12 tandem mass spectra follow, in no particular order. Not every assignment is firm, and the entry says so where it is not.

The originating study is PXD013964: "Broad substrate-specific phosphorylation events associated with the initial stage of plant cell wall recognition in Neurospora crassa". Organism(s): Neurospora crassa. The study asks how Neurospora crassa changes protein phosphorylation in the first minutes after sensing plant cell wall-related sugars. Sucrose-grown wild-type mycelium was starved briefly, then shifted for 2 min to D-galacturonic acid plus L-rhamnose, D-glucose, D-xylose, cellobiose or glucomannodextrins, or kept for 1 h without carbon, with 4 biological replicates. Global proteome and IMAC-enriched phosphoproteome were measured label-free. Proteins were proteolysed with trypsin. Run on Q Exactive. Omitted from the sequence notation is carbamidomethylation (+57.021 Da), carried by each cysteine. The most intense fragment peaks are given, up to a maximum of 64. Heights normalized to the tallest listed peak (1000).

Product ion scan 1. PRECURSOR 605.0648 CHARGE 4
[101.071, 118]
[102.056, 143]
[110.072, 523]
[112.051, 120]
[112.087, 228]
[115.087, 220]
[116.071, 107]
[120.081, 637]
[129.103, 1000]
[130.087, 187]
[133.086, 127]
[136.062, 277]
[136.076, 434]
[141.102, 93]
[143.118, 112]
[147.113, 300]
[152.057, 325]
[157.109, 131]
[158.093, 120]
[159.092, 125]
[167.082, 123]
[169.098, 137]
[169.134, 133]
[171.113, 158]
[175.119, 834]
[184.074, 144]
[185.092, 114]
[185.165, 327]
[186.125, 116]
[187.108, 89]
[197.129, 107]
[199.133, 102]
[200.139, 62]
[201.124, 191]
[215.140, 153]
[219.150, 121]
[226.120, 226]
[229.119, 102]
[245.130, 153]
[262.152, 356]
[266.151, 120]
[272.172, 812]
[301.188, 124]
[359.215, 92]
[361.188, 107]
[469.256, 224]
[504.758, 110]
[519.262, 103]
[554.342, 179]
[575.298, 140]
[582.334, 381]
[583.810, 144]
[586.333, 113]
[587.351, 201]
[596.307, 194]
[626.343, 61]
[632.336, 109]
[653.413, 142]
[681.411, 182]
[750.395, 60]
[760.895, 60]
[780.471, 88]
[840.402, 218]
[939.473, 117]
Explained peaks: 101.071: imm(Q), 102.056: imm(E), 112.087: imm(R-NH3), 157.109: y1-H2O, 158.093: y1-NH3, 175.119: y1, 226.120: b4-H2O(2+), 272.172: y2, 469.256: b4, 554.342: a5, 575.298: y10(2+), 582.334: b5, 583.810: b11(2+), 626.343: b18(3+), 653.413: a6, 681.411: b6, 780.471: b7
Candidate sequences:
* SRPQIVVAADETLVGSRPST(+79.97)PR via the M+1 peak (confidence 0.45)
* SRPQIVVAADETLVGS(+79.97)RPSTPR via the M+1 peak (confidence 0.15)
* SRPQIVVAADETLVGSRPS(+79.97)TPR via the M+1 peak (confidence 0.10)
* SRPQIVVAADET(+79.97)LVGSRPSTPR via the M+1 peak (confidence 0.05)

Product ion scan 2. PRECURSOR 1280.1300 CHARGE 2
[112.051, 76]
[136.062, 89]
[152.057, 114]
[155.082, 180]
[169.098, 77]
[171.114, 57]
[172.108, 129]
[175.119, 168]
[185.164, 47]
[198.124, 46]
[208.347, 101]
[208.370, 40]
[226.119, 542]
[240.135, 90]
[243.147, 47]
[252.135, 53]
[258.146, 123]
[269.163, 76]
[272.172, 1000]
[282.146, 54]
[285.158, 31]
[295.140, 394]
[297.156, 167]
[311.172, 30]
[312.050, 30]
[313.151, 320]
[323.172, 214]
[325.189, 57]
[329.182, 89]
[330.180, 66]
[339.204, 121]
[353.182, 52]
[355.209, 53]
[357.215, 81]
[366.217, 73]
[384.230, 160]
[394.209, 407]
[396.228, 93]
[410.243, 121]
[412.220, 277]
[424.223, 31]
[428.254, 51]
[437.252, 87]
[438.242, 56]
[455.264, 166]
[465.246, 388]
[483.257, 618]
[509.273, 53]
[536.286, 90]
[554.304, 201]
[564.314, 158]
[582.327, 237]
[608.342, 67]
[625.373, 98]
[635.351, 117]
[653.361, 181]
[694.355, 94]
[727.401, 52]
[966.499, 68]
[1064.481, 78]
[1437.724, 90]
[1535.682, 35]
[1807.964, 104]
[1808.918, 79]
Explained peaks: 155.082: b2, 169.098: int. AP, 171.114: int. VA, 175.119: y1, 198.124: a3, 226.119: b3, 240.135: int. APA, 258.146: int. ASV, 272.172: y2, 285.158: a4, 295.140: b4-H2O, 313.151: b4, 329.182: int. ASVA, 339.204: int. AVAP, 355.209: y3-H3PO4, 357.215: int. SVAV, 394.209: b5-H2O, 412.220: b5, 455.264: a6, 465.246: b6-H2O, 483.257: b6, 564.314: b7-H2O, 582.327: b7, 635.351: b8-H2O, 653.361: b8, 966.499: y10-H3PO4, 1064.481: y10, 1437.724: y15-H3PO4
Candidate sequences:
* PGASVAVAPTTAPATTTPAPTSAST(+79.97)PR via the M+1 peak (confidence 0.80)

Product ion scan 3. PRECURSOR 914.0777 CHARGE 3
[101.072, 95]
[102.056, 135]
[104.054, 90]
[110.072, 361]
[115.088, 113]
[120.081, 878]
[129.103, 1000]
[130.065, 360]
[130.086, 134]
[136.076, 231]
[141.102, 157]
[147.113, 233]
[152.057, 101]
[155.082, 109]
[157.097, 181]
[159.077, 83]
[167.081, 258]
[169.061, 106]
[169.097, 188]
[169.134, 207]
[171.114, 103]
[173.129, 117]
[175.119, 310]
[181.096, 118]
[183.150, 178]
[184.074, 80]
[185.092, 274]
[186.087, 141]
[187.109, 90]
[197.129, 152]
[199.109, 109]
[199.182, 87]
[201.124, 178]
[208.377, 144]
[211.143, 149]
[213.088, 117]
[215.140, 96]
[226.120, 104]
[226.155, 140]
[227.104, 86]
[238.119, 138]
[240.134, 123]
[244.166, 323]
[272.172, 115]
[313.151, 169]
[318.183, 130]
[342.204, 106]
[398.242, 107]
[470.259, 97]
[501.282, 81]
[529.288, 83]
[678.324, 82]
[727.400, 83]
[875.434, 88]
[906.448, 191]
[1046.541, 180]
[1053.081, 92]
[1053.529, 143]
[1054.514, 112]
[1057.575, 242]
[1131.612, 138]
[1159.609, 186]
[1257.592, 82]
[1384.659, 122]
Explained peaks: 101.072: imm(Q), 102.056: imm(E), 120.081: imm(F), 169.061: b2-NH3, 175.119: y1, 186.087: b2, 906.448: y9, 1053.529: y10, 1257.592: b12-H3PO4, 1384.659: y13
Candidate sequences:
* GQES(+79.97)TARNSSEKPSFFGGSSTVGWR via the M+1 peak (confidence 0.30)
* GQEST(+79.97)ARNSSEKPSFFGGSSTVGWR via the M+1 peak (confidence 0.10)
* GQESTARNS(+79.97)SEKPSFFGGSSTVGWR via the M+1 peak (confidence 0.10)
* GQESTARNSS(+79.97)EKPSFFGGSSTVGWR via the M+1 peak (confidence 0.05)

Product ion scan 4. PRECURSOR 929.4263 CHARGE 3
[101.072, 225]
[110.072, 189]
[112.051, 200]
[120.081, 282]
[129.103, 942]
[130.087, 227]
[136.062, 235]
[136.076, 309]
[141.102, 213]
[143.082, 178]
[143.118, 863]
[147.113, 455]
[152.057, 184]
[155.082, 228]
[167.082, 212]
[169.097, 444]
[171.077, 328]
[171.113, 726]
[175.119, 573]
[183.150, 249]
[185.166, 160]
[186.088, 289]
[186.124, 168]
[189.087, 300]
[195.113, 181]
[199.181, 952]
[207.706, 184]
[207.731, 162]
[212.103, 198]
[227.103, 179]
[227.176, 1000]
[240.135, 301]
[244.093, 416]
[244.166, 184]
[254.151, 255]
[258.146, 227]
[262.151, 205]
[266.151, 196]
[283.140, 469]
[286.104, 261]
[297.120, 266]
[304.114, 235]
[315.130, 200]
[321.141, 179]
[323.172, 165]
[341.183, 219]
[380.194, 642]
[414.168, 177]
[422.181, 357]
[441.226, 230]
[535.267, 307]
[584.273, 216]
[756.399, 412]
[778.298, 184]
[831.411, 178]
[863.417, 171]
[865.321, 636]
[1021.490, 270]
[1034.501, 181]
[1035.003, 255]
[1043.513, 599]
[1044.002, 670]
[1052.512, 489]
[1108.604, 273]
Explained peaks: 101.072: imm(Q), 120.081: imm(F), 129.103: y1-H2O, 130.087: y1-NH3, 143.118: a2, 147.113: y1, 171.113: b2, 240.135: b3-H3PO4, 258.146: y2-H2O, 266.151: int. PPA, 283.140: int. PAN, 323.172: int. QPP, 341.183: b4-H3PO4, 380.194: int. PPAN, 584.273: b6-H3PO4, 1021.490: b20-H3PO4(2+), 1043.513: y20-H2O(2+), 1044.002: y20-NH3(2+), 1052.512: y20(2+)
Candidate sequences:
* AVS(+79.97)TDQPPANPMFATSNSSRPTTAEK via the M+1 peak (confidence 0.15)
* AVSTDQPPANPMFATSNSSRPTT(+79.97)AEK via the M+1 peak (confidence 0.10)
* AVSTDQPPANPMFATS(+79.97)NSSRPTTAEK via the M+1 peak (confidence 0.10)
* AVSTDQPPANPMFATSNSSRPT(+79.97)TAEK via the M+1 peak (confidence 0.05)

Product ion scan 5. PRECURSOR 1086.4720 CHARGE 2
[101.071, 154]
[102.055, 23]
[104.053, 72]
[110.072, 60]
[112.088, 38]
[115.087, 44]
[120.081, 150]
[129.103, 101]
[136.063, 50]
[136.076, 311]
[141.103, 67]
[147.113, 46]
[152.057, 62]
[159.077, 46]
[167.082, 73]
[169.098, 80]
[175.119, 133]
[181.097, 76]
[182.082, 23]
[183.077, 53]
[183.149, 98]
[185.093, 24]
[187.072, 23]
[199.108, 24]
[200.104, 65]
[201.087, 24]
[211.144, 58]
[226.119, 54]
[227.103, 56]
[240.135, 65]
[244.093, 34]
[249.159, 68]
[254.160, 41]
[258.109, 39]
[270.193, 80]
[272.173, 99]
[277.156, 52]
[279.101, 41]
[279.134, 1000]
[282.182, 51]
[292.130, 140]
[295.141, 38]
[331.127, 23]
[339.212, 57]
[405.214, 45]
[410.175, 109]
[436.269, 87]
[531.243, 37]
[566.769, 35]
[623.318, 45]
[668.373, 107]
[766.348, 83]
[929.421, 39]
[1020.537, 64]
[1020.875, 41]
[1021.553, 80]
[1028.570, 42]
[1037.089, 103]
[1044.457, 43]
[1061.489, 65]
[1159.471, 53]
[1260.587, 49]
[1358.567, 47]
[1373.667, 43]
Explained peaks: 101.071: imm(Q), 104.053: imm(M), 112.088: imm(R-NH3), 136.076: imm(Y), 159.077: int. DA-CO, 182.082: y1, 187.072: int. DA, 200.104: int. AQ, 249.159: int. LY-CO, 270.193: b2, 277.156: int. LY, 279.101: int. DY, 279.134: y2, 292.130: int. YQ, 339.212: b3-H3PO4, 405.214: int. QLY, 410.175: y3, 531.243: b9-H3PO4(2+), 566.769: b10-H3PO4(2+), 668.373: b6-H3PO4, 766.348: b6, 929.421: b7, 1044.457: b8, 1061.489: b9-H3PO4, 1159.471: b9, 1260.587: b11-H3PO4, 1358.567: b11, 1373.667: b12-H3PO4
Candidate sequences:
* RLS(+79.97)TLDYDDAQLYQMPY (confidence 0.80)
* RLST(+79.97)LDYDDAQLYQMPY (confidence 0.20)

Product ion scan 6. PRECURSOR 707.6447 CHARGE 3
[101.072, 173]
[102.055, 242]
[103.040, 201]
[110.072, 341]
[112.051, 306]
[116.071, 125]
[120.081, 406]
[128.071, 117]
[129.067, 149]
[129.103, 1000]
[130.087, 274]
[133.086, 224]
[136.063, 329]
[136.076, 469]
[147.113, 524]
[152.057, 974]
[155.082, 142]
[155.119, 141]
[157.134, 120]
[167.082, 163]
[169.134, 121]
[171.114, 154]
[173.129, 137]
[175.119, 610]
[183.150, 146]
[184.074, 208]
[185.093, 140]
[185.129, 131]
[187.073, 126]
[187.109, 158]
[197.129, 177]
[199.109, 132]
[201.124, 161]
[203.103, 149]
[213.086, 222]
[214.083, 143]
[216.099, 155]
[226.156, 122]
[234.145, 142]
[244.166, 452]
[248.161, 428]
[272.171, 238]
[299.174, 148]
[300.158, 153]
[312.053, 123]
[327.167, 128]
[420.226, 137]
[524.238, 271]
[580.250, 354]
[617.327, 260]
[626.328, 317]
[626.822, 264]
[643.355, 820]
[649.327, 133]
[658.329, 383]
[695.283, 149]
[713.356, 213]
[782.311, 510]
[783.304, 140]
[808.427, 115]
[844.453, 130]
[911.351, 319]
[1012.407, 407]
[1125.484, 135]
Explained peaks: 102.055: imm(E), 175.119: y1, 214.083: b3-H3PO4, 327.167: b4-H3PO4, 420.226: y4, 580.250: y5, 695.283: y6, 782.311: y7, 911.351: y8, 1012.407: y9, 1125.484: y10
Candidate sequences:
* SGS(+79.97)ISLGELALTESDCSSAR via the M+1 peak (confidence 0.50)
* S(+79.97)GSISLGELALTESDCSSAR via the M+1 peak (confidence 0.30)
* SGSIS(+79.97)LGELALTESDCSSAR via the M+1 peak (confidence 0.20)

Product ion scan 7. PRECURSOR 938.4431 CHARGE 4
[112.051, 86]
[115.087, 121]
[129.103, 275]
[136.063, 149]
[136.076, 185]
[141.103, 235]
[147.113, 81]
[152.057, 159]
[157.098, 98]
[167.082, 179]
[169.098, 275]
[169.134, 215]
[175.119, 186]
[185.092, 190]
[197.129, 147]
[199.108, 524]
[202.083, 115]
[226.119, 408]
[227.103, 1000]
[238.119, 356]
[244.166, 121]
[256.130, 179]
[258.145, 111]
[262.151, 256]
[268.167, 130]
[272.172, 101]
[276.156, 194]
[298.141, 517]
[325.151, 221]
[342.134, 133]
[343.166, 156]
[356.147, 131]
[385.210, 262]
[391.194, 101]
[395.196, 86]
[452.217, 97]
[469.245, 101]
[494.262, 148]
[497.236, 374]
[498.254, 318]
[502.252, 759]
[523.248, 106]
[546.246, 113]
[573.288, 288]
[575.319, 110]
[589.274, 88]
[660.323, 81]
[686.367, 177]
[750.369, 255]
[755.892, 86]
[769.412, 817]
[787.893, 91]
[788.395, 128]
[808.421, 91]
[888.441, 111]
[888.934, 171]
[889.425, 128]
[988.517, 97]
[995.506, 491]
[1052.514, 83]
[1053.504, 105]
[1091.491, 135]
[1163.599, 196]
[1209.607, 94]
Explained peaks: 129.103: y1-H2O, 147.113: y1, 238.119: int. APS-H2O, 256.130: int. APS, 258.145: y2-H2O, 268.167: int. PVA, 276.156: y2, 298.141: int. PEA, 356.147: int. PEE, 385.210: y7(2+), 395.196: int. PEAP, 452.217: int. EPQP, 494.262: int. PEPVA, 497.236: b6-H3PO4, 498.254: y9(2+), 502.252: y4, 573.288: y5, 589.274: int. PS(+79.97)PVK, 769.412: y7, 995.506: y9, 1163.599: y11
Candidate sequences:
* SSGS(+79.97)PVPS(+79.97)PVKAPLQEPQPEAPSASPAPEPVAPEEK via the M+2 peak (confidence 0.25)
* SSGS(+79.97)PVPSPVKAPLQEPQPEAPSAS(+79.97)PAPEPVAPEEK via the M+2 peak (confidence 0.15)

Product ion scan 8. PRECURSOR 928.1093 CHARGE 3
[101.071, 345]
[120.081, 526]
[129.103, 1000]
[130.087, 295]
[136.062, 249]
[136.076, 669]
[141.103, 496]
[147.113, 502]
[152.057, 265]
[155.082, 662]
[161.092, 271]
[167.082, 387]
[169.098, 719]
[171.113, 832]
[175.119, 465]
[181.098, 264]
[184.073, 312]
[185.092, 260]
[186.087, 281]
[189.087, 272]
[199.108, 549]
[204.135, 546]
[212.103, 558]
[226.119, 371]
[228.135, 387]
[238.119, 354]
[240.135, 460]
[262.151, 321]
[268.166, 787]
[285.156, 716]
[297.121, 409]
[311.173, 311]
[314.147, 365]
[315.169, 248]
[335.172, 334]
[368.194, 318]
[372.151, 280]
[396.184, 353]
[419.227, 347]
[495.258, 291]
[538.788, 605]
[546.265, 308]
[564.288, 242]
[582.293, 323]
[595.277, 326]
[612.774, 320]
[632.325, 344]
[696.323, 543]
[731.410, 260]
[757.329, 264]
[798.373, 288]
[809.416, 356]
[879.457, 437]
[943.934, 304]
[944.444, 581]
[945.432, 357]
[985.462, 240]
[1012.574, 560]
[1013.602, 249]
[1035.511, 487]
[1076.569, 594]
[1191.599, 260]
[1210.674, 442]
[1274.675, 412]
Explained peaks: 129.103: y1-H2O, 130.087: y1-NH3, 147.113: y1, 228.135: b2, 285.156: b3, 495.258: b5-NH3, 538.788: y10(2+), 595.277: y5, 632.325: y6-CH4SO, 696.323: y6, 809.416: y7, 1012.574: y10-CH4SO, 1076.569: y10, 1210.674: y12-CH4SO, 1274.675: y12
Candidate sequences:
* LNGINS(+79.97)PPAS(+79.97)PNLAPTPGLLTSDM(+15.99)VK via the M+2 peak (confidence 0.80)
* LNGIN(+0.98)S(+79.97)PPAS(+79.97)PNLAPTPGLLTSDM(+15.99)VK via the M+1 peak (confidence 0.10)

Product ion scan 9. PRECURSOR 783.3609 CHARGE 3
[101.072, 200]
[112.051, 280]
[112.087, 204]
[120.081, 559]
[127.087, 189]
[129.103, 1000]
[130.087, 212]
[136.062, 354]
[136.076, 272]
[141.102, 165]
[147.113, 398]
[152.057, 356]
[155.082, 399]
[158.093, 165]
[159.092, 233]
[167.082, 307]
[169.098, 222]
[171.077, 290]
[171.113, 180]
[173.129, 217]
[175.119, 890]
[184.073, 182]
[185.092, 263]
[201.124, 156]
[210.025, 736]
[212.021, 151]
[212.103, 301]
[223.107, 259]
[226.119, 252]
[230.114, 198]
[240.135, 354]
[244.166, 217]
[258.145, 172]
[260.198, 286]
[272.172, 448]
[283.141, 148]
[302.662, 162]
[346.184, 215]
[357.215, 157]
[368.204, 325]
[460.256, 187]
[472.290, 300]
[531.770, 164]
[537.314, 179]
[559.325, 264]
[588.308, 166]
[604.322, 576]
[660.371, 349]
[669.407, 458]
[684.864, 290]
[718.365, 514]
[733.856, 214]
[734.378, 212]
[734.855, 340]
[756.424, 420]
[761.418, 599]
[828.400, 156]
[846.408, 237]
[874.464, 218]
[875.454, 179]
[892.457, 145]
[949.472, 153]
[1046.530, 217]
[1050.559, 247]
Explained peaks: 101.072: imm(Q), 112.087: imm(R-NH3), 158.093: y1-NH3, 175.119: y1, 368.204: b3-H3PO4, 472.290: y4, 559.325: y5, 660.371: y6, 761.418: y7, 892.457: y8, 949.472: y9, 1046.530: y10
Candidate sequences:
* RQT(+79.97)GM(+15.99)GALGSTSGPGMTTSPVTR via the M+2 peak (confidence 0.50)
* RQTGM(+15.99)GALGS(+79.97)TSGPGMTTSPVTR via the M+2 peak (confidence 0.25)
* RQTGM(+15.99)GALGSTS(+79.97)GPGMTTSPVTR via the M+2 peak (confidence 0.10)
* RQTGM(+15.99)GALGST(+79.97)SGPGMTTSPVTR via the M+2 peak (confidence 0.05)

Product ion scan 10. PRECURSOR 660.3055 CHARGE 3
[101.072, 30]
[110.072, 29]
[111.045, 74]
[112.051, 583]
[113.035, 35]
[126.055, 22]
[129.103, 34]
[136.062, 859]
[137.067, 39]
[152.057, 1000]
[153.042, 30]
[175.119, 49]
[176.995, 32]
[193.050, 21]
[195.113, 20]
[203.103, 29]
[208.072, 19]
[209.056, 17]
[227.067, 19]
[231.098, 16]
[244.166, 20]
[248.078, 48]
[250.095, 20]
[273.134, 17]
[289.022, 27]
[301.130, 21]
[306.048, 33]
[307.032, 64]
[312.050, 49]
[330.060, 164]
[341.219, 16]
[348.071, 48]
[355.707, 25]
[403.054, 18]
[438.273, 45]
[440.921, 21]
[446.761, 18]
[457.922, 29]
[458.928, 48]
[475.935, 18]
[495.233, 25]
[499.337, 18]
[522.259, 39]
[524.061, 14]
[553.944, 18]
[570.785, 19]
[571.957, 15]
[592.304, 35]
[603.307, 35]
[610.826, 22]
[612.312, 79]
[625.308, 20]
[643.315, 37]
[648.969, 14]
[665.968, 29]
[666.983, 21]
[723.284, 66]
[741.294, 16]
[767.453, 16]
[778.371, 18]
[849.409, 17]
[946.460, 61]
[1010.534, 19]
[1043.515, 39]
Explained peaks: 175.119: y1, 522.259: y11(2+), 570.785: y12(2+), 592.304: y6, 643.315: b6-H3PO4, 723.284: b6-H2O, 741.294: b6, 778.371: y8, 849.409: y9, 946.460: y10, 1043.515: y11
Candidate sequences:
* RTSTNT(+79.97)PPPPAADTGASTR via the M+1 peak (confidence 0.45)
* RTS(+79.97)TNTPPPPAADTGASTR via the M+1 peak (confidence 0.20)
* RTST(+79.97)NTPPPPAADTGASTR via the M+1 peak (confidence 0.15)
* RT(+79.97)STNTPPPPAADTGASTR via the M+1 peak (confidence 0.10)

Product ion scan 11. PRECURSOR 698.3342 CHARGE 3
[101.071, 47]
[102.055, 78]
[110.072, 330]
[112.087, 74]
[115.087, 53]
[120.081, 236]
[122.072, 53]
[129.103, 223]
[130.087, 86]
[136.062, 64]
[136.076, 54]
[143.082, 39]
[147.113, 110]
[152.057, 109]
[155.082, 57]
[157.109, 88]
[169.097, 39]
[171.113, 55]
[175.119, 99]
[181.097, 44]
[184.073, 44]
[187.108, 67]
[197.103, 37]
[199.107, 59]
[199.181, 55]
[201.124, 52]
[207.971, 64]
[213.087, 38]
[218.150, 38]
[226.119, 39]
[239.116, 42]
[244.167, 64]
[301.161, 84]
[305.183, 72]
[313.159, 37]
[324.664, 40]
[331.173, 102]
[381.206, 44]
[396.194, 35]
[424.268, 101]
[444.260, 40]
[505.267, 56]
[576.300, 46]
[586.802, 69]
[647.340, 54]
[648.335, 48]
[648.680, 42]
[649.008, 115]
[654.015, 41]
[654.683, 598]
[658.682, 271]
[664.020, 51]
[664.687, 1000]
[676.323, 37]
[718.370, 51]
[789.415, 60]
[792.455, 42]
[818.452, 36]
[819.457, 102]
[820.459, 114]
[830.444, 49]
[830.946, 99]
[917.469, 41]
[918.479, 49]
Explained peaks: 102.055: imm(E), 110.072: imm(H), 112.087: imm(R-NH3), 129.103: y1-H2O, 130.087: y1-NH3, 147.113: y1, 201.124: y2-NH3, 218.150: y2, 239.116: b2, 305.183: y3, 324.664: b6-H3PO4(2+), 381.206: b7-H3PO4(2+), 505.267: y5, 576.300: y6, 647.340: y7, 718.370: y8, 789.415: y9, 917.469: y11, 918.479: y11 M+1
Candidate sequences:
* HTSRPS(+79.97)LASSAGAAAAAAESAK via the M+1 peak (confidence 0.60)
* HTS(+79.97)RPSLASSAGAAAAAAESAK via the M+1 peak (confidence 0.30)

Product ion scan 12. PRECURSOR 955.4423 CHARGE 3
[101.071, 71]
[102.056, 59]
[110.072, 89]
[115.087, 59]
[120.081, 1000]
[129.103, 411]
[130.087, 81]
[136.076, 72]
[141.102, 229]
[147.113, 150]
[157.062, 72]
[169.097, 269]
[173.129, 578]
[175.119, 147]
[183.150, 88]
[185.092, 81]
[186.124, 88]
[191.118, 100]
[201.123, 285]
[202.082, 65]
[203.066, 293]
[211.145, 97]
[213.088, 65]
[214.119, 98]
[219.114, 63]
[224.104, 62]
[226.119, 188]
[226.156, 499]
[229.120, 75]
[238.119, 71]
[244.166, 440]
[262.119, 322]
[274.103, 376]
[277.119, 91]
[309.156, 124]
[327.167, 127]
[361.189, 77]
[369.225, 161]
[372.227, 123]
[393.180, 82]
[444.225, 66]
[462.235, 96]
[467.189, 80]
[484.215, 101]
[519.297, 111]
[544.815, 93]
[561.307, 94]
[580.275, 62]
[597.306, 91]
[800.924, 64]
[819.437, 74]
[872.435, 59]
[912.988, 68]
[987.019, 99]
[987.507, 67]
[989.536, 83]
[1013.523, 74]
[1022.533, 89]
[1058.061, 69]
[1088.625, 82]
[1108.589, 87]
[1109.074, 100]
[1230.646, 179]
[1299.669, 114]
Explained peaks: 101.071: imm(Q), 102.056: imm(E), 120.081: imm(F), 136.076: imm(Y), 175.119: y1, 203.066: b2, 274.103: b3, 369.225: y3, 444.225: int. AMQL, 544.815: y9(2+), 800.924: y14-H3PO4(2+), 987.019: y17-H3PO4(2+), 1022.533: y18-H3PO4(2+), 1058.061: y19-H3PO4(2+), 1088.625: y9, 1108.589: y20-H3PO4(2+)
Candidate sequences:
* SDAFETAAMQLSS(+79.97)LQDVSYLTRPPR via the M+1 peak (confidence 0.45)
* SDAFETAAMQLS(+79.97)SLQDVSYLTRPPR via the M+1 peak (confidence 0.40)